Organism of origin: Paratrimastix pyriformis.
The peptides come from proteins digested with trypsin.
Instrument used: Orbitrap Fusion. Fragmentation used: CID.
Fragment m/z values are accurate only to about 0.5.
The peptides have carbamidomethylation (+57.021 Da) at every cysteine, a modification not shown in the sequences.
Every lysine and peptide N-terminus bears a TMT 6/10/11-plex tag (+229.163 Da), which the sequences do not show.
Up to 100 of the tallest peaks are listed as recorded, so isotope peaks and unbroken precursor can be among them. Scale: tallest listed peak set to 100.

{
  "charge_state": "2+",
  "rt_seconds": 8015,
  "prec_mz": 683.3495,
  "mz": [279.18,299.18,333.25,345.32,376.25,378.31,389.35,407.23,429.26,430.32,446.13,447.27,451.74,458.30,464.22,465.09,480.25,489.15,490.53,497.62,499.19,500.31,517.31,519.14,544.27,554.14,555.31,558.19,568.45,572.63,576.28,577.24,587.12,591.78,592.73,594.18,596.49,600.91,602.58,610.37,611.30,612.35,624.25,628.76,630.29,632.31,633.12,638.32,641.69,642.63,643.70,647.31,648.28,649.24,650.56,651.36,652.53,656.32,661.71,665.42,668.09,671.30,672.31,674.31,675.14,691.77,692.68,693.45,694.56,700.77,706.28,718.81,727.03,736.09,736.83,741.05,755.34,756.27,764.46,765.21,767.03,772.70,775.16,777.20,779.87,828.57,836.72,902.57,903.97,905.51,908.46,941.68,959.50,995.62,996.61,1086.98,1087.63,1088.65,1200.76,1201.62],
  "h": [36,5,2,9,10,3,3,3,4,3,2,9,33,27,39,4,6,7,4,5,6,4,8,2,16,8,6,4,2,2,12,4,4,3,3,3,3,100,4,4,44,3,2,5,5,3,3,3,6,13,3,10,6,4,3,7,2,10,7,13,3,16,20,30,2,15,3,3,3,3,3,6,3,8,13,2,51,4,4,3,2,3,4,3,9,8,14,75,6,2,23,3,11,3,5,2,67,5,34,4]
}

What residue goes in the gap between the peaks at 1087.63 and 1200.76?
Measured gap 113.13 versus residue mass 113.08: a match to leucine or isoleucine (L/I).

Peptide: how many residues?
10 residues in total.

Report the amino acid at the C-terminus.
Methionine, i.e. M.

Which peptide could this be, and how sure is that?
DLPEAFGQLM(+15.99) (confidence 99%)

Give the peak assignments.
902.57 [b6] | 1087.63 [b8] | 755.34 [b5] | 611.30 [y5] | 464.22 [y4] | 279.18 [y2] | 1200.76 [b9] | 674.31 [prec-H2O²⁺] | 458.30 [b2] | 908.46 [y8] | 959.50 [b7] | 656.32 [a4] | 345.32 [b1] | 447.27 [y4-NH3] | 1088.65 [b8 13C] | 756.27 [b5 13C] | 465.09 [y4 13C] | 1201.62 [b9 13C] | 407.23 [y3] | 612.35 [y5 13C]